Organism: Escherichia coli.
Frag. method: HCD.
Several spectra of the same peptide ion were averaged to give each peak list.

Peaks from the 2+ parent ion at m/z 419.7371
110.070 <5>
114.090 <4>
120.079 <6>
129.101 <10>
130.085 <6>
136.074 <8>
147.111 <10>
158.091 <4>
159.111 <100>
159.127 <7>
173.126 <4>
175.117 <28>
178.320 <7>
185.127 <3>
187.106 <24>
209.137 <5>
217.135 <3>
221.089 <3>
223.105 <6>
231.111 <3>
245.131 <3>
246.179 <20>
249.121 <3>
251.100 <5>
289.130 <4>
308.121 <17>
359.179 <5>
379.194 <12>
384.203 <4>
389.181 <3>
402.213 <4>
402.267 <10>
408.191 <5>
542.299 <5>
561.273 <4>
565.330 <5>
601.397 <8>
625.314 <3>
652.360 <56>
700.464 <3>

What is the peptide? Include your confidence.
SVSYGVVK
Est. probability: 99%

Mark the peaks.
129.101,y1-18
130.085,y1-17
136.074,Y immonium
147.111,y1
159.111,a2
187.106,b2
221.089,int. YG
223.105,int. SY-28
246.179,y2
251.100,int. SY
308.121,int. SYG
402.267,y4
565.330,y5
652.360,y6

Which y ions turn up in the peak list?
y1, y2, y4, y5 and y6.